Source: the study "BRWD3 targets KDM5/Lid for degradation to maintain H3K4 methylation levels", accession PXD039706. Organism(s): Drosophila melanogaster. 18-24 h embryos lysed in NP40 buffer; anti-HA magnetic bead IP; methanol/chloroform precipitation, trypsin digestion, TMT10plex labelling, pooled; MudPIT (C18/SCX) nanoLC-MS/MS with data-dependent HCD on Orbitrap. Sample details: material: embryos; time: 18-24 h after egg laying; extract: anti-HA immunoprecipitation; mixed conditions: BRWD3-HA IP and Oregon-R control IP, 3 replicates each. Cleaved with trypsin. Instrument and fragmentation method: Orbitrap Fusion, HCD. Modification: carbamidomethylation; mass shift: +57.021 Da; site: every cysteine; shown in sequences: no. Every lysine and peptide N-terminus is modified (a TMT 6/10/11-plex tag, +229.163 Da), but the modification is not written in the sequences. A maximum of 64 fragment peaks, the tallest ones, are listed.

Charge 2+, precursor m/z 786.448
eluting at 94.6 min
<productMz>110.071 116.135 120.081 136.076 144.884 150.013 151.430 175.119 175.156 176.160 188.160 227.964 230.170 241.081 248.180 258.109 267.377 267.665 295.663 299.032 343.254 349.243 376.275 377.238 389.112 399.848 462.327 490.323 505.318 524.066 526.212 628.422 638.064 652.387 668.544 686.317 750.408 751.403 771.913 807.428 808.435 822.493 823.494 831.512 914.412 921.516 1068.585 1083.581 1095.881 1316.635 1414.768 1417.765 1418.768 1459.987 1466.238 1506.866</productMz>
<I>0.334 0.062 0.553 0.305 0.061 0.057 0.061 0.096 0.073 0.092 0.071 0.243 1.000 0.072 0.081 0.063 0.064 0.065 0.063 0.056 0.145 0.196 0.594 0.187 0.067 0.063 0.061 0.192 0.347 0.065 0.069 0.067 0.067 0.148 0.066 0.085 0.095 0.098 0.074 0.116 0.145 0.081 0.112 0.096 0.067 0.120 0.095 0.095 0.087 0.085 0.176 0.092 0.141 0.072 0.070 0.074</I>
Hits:
- FLMEGLFEK (prob. 99%)
Modified residues: only the fixed ones
Molecular formula: C69[13C]8H120N12[15N]2O18S
Intensity explained: 45%
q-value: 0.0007
Protein: Protoporphyrinogen oxidase (Ppox, Q9U8D0)
Residues: 180-188
Organism: Drosophila melanogaster
Identified fragments:
  120.081 F immonium
  230.170 whole tag
  349.243 a1
  376.275 y1
  377.238 b1
  462.327 a2
  490.323 b2
  505.318 y2
  652.387 y3
  750.408 b4
  807.428 b5
  822.493 y5